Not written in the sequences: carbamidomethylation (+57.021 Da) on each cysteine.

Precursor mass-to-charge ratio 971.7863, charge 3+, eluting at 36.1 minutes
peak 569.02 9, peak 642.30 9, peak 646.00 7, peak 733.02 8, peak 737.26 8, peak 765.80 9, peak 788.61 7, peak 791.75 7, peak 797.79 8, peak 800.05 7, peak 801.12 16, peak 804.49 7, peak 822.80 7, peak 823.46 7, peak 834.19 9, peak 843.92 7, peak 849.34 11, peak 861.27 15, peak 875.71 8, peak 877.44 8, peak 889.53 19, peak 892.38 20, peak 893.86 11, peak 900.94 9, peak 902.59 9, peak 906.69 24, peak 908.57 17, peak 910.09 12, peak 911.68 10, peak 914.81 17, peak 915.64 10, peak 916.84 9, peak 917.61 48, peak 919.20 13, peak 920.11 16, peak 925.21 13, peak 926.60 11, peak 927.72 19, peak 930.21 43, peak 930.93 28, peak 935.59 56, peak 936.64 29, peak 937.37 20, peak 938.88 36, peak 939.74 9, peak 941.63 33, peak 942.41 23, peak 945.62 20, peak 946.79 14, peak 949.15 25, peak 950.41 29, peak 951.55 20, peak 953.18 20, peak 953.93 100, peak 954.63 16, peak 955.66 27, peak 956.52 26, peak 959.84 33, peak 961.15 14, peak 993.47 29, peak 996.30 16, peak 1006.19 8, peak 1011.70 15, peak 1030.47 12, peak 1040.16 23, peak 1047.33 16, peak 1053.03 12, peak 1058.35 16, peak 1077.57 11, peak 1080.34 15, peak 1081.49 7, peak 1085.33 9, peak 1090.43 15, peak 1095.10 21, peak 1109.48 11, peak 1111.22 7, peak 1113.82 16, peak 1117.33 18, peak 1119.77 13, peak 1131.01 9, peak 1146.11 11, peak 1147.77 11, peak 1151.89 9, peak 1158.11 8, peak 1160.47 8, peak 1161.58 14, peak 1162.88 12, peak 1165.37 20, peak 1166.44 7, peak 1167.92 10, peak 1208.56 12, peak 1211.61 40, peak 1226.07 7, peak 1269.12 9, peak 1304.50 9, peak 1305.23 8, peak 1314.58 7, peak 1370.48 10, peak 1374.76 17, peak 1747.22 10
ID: KLQILEECGANAFMDLSTGDDIDAMR 90%
PTMs: only the fixed ones
Chemical formula: C121H197N33O44S3
Theoretical neutral mass: 2912.3354 Da
Cleavages seen: 11 of 25
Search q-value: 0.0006
Measured neutral mass: 2912.337 Da
Peaks accounted for:
892.38: y8
993.47: y9
1080.34: y10
950.41: y18^2
1030.47: y19^2
1095.10: y20^2
861.27: b15^2
917.61: b16^2
961.15: b17^2
1011.70: b18^2
1040.16: b19^2
1211.61: b22^2
1269.12: b23^2
1370.48: b25^2
941.63: y18-H2O^2
1081.49: y10 isotope

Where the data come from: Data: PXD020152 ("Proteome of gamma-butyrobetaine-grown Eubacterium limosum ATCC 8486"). organism=Eubacterium limosum. Experimental condition: strain: ATCC 8486; genome: CP019962.1; material: cells; treatment: gamma-butyrobetaine as growth substrate; dose: 50 mM; medium: defined anaerobic low salt medium. Protein digestion was performed with trypsin. Measurements were performed with Orbitrap Fusion as the instrument. Fragment tolerance: 0.5 m/z.